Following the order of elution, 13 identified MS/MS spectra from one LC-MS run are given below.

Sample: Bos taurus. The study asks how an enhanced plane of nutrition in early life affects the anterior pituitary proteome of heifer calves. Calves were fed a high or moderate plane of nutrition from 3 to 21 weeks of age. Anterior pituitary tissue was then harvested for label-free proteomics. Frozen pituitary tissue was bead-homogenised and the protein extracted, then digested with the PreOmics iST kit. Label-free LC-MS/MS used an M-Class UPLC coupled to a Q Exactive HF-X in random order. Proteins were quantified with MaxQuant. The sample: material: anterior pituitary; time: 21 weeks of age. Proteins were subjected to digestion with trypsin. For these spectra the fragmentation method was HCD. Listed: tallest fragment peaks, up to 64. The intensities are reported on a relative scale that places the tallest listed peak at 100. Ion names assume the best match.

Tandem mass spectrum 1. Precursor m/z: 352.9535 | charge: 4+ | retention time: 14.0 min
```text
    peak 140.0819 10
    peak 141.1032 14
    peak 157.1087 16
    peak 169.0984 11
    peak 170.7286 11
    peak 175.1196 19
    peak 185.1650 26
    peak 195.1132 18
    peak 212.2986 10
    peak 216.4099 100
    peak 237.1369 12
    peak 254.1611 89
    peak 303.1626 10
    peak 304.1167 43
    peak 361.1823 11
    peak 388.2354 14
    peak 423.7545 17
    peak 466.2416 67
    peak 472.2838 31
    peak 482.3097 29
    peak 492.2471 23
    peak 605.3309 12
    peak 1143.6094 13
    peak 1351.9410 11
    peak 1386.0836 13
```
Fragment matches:
PA-CO internal 141.10
y1-H2O+ 157.11
PA internal 169.10
y1+ 175.12
PP internal 195.11
b2-NH3+ 237.14
b2+ 254.16
y6++ 388.24
y7++ 423.75
b4+ 466.24
y8++ 472.28
y4+ 482.31
Peptide matches:
1) RPPDPAHRPLPR (confident, 99%)

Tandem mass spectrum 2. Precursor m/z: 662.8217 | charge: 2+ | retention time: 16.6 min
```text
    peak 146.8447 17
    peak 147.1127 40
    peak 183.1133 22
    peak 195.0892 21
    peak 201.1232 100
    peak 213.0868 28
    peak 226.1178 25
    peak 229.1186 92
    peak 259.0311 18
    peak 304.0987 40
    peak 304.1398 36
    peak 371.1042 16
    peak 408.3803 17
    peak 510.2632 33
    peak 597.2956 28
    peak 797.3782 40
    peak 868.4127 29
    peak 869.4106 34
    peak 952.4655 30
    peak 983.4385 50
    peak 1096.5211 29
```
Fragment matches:
y1+ 147.11
a2+ 201.12
b2+ 229.12
y4+ 510.26
y5+ 597.30
y7+ 797.38
y8+ 868.41
y9+ 983.44
y10+ 1096.52
Peptide matches:
1) EVIDAAESPEHK (confident, 99%)

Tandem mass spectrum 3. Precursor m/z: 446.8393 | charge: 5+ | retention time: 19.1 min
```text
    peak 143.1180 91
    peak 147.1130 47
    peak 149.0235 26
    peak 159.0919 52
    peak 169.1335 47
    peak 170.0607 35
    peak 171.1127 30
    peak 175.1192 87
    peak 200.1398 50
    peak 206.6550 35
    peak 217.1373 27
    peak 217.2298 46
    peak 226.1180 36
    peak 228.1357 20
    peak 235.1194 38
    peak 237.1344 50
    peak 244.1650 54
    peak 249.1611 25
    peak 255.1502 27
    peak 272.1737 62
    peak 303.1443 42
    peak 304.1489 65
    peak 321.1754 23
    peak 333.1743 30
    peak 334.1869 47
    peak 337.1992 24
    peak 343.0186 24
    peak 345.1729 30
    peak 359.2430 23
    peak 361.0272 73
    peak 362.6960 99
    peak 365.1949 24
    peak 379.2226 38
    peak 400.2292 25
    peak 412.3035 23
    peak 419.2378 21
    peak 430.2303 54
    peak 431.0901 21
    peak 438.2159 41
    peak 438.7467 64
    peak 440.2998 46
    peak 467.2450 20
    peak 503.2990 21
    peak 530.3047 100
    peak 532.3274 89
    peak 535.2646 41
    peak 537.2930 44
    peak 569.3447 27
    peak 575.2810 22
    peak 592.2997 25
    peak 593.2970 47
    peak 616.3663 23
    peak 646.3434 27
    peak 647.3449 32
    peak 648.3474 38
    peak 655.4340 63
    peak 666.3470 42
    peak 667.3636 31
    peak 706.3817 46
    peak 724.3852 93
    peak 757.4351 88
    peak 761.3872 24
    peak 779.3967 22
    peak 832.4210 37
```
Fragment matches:
y1+ 147.11
a4+ 412.30
b4+ 440.30
y4+ 503.30
b10-H2O++ 537.29
b5+ 569.34
y19+++ 706.38
y6+ 761.39
y7+ 832.42
Peptide matches:
1) LRGIEQAVHSHAVAEEEARK (fairly confident, 90%)

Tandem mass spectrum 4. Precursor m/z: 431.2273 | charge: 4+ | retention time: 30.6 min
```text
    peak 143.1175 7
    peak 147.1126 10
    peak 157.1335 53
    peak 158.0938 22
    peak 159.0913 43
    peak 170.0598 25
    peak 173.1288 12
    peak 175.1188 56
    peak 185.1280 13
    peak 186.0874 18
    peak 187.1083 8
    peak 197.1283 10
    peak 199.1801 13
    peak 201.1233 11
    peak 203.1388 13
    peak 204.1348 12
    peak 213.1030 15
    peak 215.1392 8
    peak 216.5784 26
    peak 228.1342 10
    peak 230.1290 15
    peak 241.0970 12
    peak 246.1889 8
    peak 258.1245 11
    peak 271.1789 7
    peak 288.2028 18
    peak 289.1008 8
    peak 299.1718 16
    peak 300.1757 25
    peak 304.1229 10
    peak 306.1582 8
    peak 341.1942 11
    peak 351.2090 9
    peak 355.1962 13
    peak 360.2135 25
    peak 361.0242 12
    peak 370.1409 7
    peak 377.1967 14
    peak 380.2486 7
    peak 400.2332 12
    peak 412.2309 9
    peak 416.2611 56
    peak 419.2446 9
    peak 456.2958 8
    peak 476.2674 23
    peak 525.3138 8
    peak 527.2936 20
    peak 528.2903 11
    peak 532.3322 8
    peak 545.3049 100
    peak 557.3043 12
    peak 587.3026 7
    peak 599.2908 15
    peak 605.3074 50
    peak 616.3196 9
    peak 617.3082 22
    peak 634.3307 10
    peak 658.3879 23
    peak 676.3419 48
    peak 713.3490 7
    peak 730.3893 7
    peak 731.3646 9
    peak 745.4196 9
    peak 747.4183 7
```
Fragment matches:
y1+ 147.11
a2+ 157.13
b2+ 185.13
y2-NH3+ 187.11
y2+ 204.13
y3+ 341.19
y4+ 412.23
y5+ 525.31
b10++ 599.29
Peptide matches:
1) ALLNNSHFYHLAHGK (fairly confident, 90%)
Likely interfering peptide: KRDFSLEQLR/3 at m/z 431.24, with y1+ 175.12, y2+ 288.20, b3+ 400.23, y3+ 416.26, y4+ 545.30, b5+ 634.33, y5+ 658.39, y6+ 745.42, b6+ 747.42

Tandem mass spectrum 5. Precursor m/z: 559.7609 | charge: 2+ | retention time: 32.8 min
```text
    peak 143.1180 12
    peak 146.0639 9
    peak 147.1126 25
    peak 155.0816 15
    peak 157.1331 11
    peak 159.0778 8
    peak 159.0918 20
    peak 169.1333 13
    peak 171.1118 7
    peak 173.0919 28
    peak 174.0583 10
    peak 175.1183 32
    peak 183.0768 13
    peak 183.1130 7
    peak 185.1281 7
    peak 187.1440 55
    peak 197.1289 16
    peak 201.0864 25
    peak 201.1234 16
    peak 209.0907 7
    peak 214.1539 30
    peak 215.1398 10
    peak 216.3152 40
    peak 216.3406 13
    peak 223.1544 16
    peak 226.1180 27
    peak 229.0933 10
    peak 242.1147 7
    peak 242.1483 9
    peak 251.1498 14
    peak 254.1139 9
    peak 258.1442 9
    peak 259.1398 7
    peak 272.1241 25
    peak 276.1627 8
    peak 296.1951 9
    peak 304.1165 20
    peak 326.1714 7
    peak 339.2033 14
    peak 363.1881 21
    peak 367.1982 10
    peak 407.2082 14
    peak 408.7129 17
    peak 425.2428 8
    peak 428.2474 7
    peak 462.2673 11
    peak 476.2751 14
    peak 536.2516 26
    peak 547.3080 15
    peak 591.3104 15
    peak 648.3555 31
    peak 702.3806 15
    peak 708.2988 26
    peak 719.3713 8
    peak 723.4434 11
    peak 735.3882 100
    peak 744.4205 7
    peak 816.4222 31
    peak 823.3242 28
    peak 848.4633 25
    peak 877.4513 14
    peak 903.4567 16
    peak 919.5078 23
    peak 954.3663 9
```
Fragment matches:
a1+ 146.06
b1+ 174.06
y1+ 175.12
y7++ 408.71
y4+ 462.27
y5+ 591.31
y6+ 719.37
y7+ 816.42
Peptide matches:
1) [Acetyl]-MEPQESSIR (fairly confident, 90%)
Likely interfering peptide: EAALSTALSEK/2 at m/z 560.30, with y1+ 147.11, b2+ 201.09, b3+ 272.12, y3+ 363.19, y4+ 476.28, y5+ 547.31, y6+ 648.36, y7+ 735.39, y9+ 919.51

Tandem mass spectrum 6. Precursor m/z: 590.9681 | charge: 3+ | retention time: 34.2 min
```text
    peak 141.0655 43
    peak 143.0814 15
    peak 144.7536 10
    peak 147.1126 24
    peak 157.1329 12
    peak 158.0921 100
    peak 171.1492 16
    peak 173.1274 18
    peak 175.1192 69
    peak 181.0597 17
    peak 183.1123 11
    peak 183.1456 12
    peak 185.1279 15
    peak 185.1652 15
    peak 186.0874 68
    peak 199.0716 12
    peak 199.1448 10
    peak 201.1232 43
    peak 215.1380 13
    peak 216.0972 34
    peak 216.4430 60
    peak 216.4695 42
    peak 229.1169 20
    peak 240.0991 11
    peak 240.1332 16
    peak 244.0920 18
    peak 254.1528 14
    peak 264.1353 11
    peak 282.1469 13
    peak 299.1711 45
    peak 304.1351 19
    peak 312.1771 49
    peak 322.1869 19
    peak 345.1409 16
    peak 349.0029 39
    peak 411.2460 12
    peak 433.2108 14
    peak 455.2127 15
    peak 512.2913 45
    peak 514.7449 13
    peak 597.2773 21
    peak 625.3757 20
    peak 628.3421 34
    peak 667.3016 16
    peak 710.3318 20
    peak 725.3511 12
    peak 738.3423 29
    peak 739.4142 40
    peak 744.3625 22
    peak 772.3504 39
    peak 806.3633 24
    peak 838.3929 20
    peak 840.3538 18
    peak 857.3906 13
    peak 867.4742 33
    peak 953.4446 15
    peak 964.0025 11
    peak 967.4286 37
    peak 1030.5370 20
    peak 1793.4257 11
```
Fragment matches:
a2+ 158.09
y1+ 175.12
b2+ 186.09
AGD internal 244.09
b3-NH3+ 282.15
b3+ 299.17
y2+ 312.18
y3+ 411.25
y4+ 512.29
y5+ 625.38
y6+ 739.41
y7+ 867.47
y8+ 1030.54
Peptide matches:
1) NALAAGDQYQNITVHR (confident, 99%)

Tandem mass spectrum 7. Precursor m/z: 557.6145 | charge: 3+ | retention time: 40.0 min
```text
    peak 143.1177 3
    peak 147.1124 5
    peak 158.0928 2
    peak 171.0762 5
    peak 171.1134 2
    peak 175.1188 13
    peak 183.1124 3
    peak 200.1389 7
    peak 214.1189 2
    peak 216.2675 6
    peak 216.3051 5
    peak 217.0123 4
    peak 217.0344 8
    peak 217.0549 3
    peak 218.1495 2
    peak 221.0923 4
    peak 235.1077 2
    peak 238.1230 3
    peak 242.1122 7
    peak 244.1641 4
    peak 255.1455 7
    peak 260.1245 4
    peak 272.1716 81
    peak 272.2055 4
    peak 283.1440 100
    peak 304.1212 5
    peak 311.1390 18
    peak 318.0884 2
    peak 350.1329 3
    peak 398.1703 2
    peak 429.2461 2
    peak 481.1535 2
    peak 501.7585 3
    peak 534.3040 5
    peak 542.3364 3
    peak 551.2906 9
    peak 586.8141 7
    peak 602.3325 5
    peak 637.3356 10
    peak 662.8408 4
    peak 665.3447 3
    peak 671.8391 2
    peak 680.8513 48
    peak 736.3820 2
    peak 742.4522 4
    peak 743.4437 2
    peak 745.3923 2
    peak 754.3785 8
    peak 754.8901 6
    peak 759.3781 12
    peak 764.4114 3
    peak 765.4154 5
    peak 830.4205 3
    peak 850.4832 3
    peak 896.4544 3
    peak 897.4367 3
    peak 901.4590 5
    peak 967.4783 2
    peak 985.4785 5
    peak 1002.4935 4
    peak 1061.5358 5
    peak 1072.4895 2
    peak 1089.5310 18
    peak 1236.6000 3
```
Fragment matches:
AV-CO internal 143.12
y1-NH3+ 158.09
AV internal 171.11
y1+ 175.12
FS internal 235.11
STA-H2O internal 242.11
y2-NH3+ 255.15
STA internal 260.12
y2+ 272.17
a2+ 283.14
b2+ 311.14
b3+ 398.17
y9++ 501.76
y10++ 551.29
y11++ 586.81
y12++ 637.34
y13++ 680.85
y14++ 754.38
y7+ 759.38
y9-NH3+ 985.48
Peptide matches:
1) YFSTAVSRPGFGEPR (confident, 99%)

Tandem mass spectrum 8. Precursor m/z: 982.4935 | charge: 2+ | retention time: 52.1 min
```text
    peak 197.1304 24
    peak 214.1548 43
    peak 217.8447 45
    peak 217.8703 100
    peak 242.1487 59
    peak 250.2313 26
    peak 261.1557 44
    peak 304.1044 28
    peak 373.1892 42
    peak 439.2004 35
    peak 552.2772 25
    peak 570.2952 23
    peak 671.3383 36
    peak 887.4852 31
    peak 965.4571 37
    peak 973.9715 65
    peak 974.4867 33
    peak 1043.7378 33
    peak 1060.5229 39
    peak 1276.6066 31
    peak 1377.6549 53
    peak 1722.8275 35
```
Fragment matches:
a2+ 214.15
b2+ 242.15
y2+ 261.16
b3+ 373.19
b5-NH3+ 570.30
b6-NH3+ 671.34
p-NH3++ 973.97
y11+ 1276.61
y12+ 1377.65
y15+ 1722.83
Peptide matches:
1) QLMTLTSELSQARDENK (fairly confident, 90%)

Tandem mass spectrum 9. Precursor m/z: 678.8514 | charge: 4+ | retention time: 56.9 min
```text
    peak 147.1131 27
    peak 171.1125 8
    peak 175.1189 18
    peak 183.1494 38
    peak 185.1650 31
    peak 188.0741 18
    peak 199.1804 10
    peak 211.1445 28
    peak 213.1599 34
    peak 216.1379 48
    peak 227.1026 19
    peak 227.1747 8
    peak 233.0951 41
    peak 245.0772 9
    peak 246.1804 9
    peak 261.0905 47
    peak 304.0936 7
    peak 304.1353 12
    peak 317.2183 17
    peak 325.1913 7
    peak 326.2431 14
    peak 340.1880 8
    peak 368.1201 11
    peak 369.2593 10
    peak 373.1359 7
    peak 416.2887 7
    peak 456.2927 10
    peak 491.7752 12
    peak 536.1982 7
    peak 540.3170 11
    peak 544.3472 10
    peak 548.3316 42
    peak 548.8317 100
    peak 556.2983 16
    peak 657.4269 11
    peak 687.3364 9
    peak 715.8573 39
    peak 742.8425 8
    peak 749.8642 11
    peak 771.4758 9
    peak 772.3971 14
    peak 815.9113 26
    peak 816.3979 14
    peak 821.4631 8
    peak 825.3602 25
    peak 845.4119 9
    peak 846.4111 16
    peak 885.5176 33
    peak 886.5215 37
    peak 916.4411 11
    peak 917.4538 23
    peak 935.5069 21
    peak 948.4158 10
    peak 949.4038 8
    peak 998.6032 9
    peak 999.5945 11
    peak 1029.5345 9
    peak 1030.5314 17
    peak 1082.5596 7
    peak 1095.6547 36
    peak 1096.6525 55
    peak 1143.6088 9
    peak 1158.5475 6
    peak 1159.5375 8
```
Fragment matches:
y1+ 175.12
a2+ 185.17
b2+ 213.16
b3+ 369.26
y8++ 491.78
y9++ 556.30
y11++ 687.34
y12++ 715.86
y13++ 772.40
y14++ 815.91
b9+ 821.46
b10+ 935.51
Peptide matches:
1) VLRPPGGGSNFSLGFDEPTEQPVRR (fairly confident, 90%)
Likely interfering peptide: GAEDYPELPIPHSYSSDR/3 at m/z 678.31, with b4+ 373.14, b5+ 536.20, y8+ 948.42, y10+ 1158.55

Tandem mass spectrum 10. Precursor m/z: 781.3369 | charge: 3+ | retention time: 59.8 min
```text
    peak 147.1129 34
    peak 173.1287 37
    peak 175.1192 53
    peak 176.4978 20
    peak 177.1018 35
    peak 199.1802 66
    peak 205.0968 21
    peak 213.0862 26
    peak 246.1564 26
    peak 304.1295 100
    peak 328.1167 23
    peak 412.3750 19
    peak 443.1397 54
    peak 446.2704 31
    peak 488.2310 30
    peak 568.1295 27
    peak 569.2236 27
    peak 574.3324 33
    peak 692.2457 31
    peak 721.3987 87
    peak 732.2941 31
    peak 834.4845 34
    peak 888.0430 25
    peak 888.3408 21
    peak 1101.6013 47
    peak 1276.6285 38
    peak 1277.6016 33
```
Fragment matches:
y1+ 175.12
y2+ 246.16
PDD internal 328.12
PDDD internal 443.14
y4+ 446.27
y5+ 574.33
y6+ 721.40
b7+ 732.29
y7+ 834.48
b9-H2O+ 888.34
y11+ 1276.63
Peptide matches:
1) SGSAHEYSSC[Carbamidomethyl]PDDDIFQSLAR (fairly confident, 90%)

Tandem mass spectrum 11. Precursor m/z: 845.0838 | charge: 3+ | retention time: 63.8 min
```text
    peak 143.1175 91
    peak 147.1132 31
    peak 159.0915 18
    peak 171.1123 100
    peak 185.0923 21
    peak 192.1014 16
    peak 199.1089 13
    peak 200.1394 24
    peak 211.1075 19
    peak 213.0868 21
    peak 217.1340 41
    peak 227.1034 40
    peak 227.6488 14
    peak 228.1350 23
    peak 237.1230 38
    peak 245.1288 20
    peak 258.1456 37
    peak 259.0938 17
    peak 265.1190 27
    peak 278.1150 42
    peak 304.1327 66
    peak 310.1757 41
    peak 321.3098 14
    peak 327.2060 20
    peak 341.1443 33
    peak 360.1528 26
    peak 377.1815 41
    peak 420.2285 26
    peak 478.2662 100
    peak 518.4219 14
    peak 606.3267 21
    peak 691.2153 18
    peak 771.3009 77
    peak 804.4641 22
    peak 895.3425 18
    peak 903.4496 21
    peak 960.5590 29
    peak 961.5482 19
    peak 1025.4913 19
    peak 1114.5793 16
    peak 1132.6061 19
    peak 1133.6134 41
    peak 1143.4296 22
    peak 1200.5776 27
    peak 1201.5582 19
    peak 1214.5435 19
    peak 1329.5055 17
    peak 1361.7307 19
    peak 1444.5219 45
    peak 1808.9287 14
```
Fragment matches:
a2+ 143.12
y1+ 147.11
b2+ 171.11
b3+ 258.15
y2+ 310.18
VVQ internal 327.21
PEN internal 341.14
y4+ 478.27
y5+ 606.33
y7+ 804.46
y9+ 960.56
Peptide matches:
1) AVSPENMITYSENHGVVVQPAYK (fairly confident, 90%)

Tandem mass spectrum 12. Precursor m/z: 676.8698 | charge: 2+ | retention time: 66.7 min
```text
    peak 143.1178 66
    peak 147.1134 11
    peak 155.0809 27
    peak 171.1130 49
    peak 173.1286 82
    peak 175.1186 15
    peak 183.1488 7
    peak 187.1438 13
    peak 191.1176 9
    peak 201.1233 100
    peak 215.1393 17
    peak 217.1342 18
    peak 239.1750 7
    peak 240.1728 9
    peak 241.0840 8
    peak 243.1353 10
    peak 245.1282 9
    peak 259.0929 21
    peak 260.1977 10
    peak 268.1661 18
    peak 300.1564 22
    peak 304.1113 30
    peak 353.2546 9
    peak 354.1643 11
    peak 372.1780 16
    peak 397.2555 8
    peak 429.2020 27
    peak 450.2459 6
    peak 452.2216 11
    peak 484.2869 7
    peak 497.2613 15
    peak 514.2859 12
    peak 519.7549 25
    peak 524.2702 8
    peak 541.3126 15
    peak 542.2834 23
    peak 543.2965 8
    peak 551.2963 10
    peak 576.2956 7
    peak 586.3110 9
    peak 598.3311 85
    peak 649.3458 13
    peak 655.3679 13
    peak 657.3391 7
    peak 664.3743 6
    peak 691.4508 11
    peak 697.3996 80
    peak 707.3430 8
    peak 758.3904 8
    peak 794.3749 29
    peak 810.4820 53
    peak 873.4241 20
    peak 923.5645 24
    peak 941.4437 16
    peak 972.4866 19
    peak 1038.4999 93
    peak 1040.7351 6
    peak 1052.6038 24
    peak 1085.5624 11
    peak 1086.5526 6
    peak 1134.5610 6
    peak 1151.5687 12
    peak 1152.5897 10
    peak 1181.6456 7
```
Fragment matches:
b2+ 155.08
y1+ 175.12
a3+ 240.17
b3+ 268.17
y10++ 543.30
y5+ 586.31
y6+ 657.34
y7+ 758.39
y8+ 873.42
y9+ 972.49
y10+ 1085.56
y11-NH3+ 1181.65
Peptide matches:
1) GPILVDTAGPWAR (fairly confident, 90%)

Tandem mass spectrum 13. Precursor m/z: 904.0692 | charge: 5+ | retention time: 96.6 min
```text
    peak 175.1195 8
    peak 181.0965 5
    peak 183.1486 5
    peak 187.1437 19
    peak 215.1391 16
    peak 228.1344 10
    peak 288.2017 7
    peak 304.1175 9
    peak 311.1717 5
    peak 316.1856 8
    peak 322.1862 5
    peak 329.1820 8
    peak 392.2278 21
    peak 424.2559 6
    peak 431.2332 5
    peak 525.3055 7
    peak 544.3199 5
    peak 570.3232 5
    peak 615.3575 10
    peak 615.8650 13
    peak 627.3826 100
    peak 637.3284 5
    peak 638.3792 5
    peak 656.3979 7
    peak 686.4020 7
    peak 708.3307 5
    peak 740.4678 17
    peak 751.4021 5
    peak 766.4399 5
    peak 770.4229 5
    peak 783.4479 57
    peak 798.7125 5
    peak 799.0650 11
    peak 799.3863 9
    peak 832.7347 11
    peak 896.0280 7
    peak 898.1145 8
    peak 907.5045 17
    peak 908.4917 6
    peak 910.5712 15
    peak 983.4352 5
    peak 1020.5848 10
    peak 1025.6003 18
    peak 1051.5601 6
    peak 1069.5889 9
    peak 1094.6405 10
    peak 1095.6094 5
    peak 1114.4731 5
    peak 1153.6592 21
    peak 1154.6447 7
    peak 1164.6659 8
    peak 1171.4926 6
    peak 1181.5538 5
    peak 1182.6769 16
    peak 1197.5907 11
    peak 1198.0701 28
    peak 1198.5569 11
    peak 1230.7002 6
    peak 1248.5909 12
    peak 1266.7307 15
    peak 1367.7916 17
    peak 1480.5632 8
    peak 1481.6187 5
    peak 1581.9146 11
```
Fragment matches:
y1+ 175.12
b3+ 322.19
y7++ 392.23
y3+ 431.23
y4+ 544.32
y5+ 615.36
b6+ 637.33
y6+ 686.40
b13++ 708.33
y7+ 783.45
y10+ 1094.64
b11+ 1181.55
Peptide matches:
1) LAHVSEPSTC[Carbamidomethyl]VYALTFETPLVC[Carbamidomethyl]HPHSLLVYPTLPAALQQR (fairly confident, 90%)
Likely interfering peptide: VQTLTLQDGLIPLEIR/2 at m/z 905.03, with b2+ 228.13, y2+ 288.20, b3+ 329.18, y5+ 627.38, b6+ 656.40, y6+ 740.47, y8+ 910.57, y9+ 1025.60, b10+ 1069.59, y10+ 1153.66, b11+ 1182.68, y12+ 1367.79, y14+ 1581.91